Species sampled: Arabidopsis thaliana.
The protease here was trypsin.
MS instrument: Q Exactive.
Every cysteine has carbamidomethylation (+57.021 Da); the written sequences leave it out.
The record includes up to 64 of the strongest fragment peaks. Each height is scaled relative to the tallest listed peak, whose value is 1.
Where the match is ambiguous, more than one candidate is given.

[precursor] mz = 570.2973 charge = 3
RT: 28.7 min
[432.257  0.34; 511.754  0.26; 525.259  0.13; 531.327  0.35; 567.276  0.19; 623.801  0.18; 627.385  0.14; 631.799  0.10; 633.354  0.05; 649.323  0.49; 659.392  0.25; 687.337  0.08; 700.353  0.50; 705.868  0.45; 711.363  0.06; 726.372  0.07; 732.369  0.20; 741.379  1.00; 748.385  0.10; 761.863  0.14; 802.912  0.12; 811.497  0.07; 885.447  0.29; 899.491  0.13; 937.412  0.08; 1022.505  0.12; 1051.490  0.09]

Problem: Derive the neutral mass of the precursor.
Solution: A neutral mass of 1707.870 Da follows from (m/z − 1.00728) × 3.

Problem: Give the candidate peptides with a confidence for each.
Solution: NLALFQHHDGVTGTAK (0.99)

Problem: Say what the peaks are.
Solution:
mz,ion
511.75,y10++
567.28,b10++
633.35,y7+
649.32,y12++
687.34,b13-NH3++
705.87,y13++
732.37,y14-H2O++
741.38,y14++
748.39,y8+
885.45,y9+
1022.51,y10+

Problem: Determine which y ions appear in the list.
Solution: y7, y8, y9, y10, y12, y13 and y14.

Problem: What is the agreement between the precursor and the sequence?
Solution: Compared with the calculated m/z (570.2970), the error amounts to +0.5 ppm.